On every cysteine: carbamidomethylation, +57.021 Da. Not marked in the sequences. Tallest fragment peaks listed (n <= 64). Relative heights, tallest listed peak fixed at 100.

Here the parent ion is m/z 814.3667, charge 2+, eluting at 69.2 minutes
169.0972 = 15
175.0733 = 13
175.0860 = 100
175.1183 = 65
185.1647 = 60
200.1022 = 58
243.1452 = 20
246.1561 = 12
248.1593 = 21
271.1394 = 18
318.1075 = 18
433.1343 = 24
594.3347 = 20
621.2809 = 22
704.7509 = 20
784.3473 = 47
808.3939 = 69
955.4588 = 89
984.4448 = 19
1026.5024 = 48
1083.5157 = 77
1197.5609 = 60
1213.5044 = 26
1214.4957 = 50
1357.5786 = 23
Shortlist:
1. AAGACNGAFSTTACLR (99%)
Elemental formula: C65H106N22O23S2 | Error: -3.3 ppm | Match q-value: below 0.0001 | Observed mass: 1626.719 Da | Order not shown by the fragments: A1-G3, S10-L15
Identified fragments:
175.1183  y1
200.1022  b3
243.1452  a4
271.1394  b4
808.3939  y7
955.4588  y8
1026.5024  y9
1083.5157  y10
1197.5609  y11
1357.5786  y12

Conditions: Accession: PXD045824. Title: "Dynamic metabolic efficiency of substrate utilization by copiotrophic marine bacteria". Organisms in this study: Alteromonas macleodii and Ruegeria pomeroyi DSS-3. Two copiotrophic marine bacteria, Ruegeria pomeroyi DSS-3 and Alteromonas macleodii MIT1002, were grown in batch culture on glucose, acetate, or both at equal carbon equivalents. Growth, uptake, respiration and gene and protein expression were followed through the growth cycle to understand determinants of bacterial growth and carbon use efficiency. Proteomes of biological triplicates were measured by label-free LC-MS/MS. Conditions of this sample: strain: DSS-3; material: cells; medium: acetate. Digested with trypsin. Analysis was carried out on Orbitrap Fusion.